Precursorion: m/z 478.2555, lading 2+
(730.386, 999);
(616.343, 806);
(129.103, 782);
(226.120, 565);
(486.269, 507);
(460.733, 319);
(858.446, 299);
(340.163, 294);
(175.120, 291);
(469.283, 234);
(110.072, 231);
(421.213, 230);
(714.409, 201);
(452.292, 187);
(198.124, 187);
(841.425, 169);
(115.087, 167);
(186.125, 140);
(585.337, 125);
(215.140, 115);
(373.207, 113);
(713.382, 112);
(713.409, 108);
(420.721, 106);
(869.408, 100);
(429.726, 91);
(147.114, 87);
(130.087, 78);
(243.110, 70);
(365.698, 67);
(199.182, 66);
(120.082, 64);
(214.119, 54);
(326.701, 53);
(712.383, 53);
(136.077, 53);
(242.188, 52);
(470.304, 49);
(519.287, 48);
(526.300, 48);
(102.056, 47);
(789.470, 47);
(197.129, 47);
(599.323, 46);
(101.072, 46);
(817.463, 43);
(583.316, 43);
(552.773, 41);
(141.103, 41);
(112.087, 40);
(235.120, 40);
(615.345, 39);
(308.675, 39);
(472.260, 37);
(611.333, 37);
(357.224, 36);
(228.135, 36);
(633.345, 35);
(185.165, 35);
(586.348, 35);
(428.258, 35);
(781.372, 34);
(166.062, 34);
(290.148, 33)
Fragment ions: y(1) = 175.120, y(2) = 290.148, y(4) = 519.287, y(5) = 616.343, y(5)(2+) = 308.675, y(6) = 730.386, y(6)(2+) = 365.698, y(7) = 858.446, y(7)(2+) = 429.726, b(2) = 226.120, b(3) = 340.163, y(5)-NH3 = 599.323, y(6)-H2O = 712.383, y(7)-NH3 = 841.425, y(7)-H2O(2+) = 420.721, y(7)-NH3(2+) = 421.213, a(2) = 198.124, internal QN = 243.110, Imm-Q = 101.072, Imm-R-NH3 = 112.087
Best candidate: PQNPTKDR - 0.99
Modified residues: none
Calculated monoisotopic mass: 954.4883 Da
Precursor error: +8.5 ppm
Explained intensity: 48%
Precursor neutral mass: 954.496 Da
Termini: one end was not made by the enzyme

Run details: Material from Desulfofundulus sp. TPOSR was analysed. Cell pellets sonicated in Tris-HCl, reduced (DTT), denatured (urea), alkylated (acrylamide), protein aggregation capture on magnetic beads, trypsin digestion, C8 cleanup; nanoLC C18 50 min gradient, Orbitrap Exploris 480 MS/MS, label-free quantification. Conditions of this sample: strain: TPOSR (DSM 110707); genome: GCF_011393055.1; material: cells; treatment: lactate (20 mM) as electron donor; time: mid-exponential phase. The digestion used trypsin. These are HCD spectra acquired on Orbitrap Exploris 480.